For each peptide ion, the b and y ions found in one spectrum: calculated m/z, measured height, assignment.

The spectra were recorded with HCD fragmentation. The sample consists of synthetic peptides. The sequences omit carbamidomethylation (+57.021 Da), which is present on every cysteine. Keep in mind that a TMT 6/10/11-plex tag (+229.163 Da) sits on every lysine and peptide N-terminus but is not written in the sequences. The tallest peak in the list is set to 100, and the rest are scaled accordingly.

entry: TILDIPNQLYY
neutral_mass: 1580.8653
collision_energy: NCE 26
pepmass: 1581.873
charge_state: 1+
MZ: [331.22, 444.30, 557.39, 672.41, 785.50, 797.38, 882.55, 910.47, 996.59, 1124.65, 1237.74, 1400.80]
RelativeIntensity: [2, 4, 8, 61, 100, 16, 3, 5, 5, 18, 30, 27]
label: ["b1", "b2", "b3", "b4", "b5", "y6", "b6", "y7", "b7", "b8", "b9", "b10"]

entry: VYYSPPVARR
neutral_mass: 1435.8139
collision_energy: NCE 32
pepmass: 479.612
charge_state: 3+
MZ: [175.12, 201.63, 299.69, 329.24, 331.22, 348.22, 391.74, 402.26, 473.27, 492.30, 501.33, 554.80, 598.38, 631.86, 655.37, 695.43, 742.40, 782.46, 945.53, 1106.61, 1108.59]
RelativeIntensity: [30, 2, 17, 21, 2, 55, 12, 10, 5, 63, 12, 20, 59, 15, 73, 23, 100, 6, 3, 1, 2]
label: ["y1", "y3²⁺", "y5²⁺", "b1", "y2", "y6²⁺", "y7²⁺", "y3", "y8²⁺", "b2", "y4", "y9²⁺", "y5", "b9²⁺", "b3", "y6", "b4", "y7", "y8", "b8", "y9"]

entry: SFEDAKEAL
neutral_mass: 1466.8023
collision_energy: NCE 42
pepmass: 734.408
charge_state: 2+
MZ: [132.10, 317.20, 464.27, 568.82, 593.31, 633.34, 668.86, 689.44, 708.34, 760.48, 779.38, 875.50, 1004.55, 1151.61]
RelativeIntensity: [1, 53, 20, 15, 25, 20, 6, 16, 100, 31, 21, 8, 6, 8]
label: ["y1", "b1", "b2", "b6²⁺", "b3", "b7²⁺", "b8²⁺", "y4", "b4", "y5", "b5", "y6", "y7", "y8"]

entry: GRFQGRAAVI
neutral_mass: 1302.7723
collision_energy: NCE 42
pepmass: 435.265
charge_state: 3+
MZ: [132.10, 222.15, 231.17, 287.19, 295.68, 359.71, 388.22, 466.27, 501.79, 537.31, 586.37, 590.36, 714.43, 775.44, 861.49]
RelativeIntensity: [100, 63, 26, 21, 16, 26, 53, 21, 11, 16, 26, 42, 21, 26, 26]
label: ["y1", "b2²⁺", "y2", "b1", "b3²⁺", "b4²⁺", "b5²⁺", "b6²⁺", "b7²⁺", "b8²⁺", "y6", "b3", "y7", "b5", "y8"]

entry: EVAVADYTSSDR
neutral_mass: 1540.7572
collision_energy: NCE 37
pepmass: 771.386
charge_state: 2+
MZ: [175.12, 290.15, 359.21, 377.18, 458.28, 464.21, 529.32, 565.26, 628.39, 699.42, 728.32, 814.45, 843.35, 914.39, 977.51, 1013.45, 1078.56, 1084.49, 1165.59, 1183.56, 1367.65]
RelativeIntensity: [79, 5, 79, 5, 43, 8, 65, 7, 43, 21, 100, 85, 10, 21, 13, 16, 6, 30, 4, 27, 14]
label: ["y1", "y2", "b1", "y3", "b2", "y4", "b3", "y5", "b4", "b5", "y6", "b6", "y7", "y8", "b7", "y9", "b8", "y10", "b9", "y11", "b11"]